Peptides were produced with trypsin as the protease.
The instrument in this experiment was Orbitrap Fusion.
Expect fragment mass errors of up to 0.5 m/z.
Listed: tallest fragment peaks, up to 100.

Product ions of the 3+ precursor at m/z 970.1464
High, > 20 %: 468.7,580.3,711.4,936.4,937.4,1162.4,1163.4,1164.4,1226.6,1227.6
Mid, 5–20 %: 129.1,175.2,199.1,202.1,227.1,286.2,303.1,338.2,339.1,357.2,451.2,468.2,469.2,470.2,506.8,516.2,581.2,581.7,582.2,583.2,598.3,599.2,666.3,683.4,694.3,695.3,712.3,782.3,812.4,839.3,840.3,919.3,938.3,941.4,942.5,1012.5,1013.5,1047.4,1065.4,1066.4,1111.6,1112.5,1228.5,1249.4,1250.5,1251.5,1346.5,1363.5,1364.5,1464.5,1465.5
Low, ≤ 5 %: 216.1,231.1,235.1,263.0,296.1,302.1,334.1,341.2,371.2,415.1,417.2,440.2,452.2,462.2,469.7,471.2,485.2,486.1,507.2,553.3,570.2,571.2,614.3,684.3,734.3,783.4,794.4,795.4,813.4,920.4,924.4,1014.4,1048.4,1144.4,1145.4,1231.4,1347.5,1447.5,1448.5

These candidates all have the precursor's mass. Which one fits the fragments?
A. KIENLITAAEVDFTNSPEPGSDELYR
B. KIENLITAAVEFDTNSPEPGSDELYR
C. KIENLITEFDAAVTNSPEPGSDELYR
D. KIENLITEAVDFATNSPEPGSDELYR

D.

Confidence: confident
Fragment ions:
m/z 175.2: y1
m/z 338.2: y2
m/z 451.2: y3
m/z 695.3: y5
m/z 782.3: y6
m/z 839.3: y7
m/z 936.4: y8
m/z 468.7: y8++
m/z 1065.4: y9
m/z 1162.4: y10
m/z 581.7: y10++
m/z 1249.4: y11
m/z 1363.5: y12
m/z 1464.5: y13
m/z 371.2: b3
m/z 485.2: b4
m/z 598.3: b5
m/z 711.4: b6
m/z 812.4: b7
m/z 941.4: b8
m/z 1012.5: b9
m/z 506.8: b9++
m/z 1111.6: b10
m/z 1226.6: b11
m/z 919.3: y8-NH3
m/z 1047.4: y9-H2O
m/z 1144.4: y10-H2O
m/z 1145.4: y10-NH3
m/z 1231.4: y11-H2O
m/z 1346.5: y12-NH3
m/z 1447.5: y13-NH3
m/z 468.2: b4-NH3
m/z 694.3: b6-NH3
m/z 794.4: b7-H2O
m/z 795.4: b7-NH3
m/z 924.4: b8-NH3
m/z 570.2: a5
m/z 683.4: a6
m/z 580.3: y4 or b5-H2O
m/z 712.3: b6 isotope
m/z 783.4: y6 isotope
m/z 813.4: b7 isotope
m/z 840.3: y7 isotope
m/z 920.4: y8-NH3 isotope
m/z 937.4: y8 isotope
m/z 942.5: b8 isotope
m/z 1013.5: b9 isotope
m/z 1163.4: y10 isotope
m/z 1250.5: y11 isotope
m/z 1347.5: y12-NH3 isotope
m/z 1364.5: y12 isotope
m/z 1448.5: y13-NH3 isotope
m/z 1465.5: y13 isotope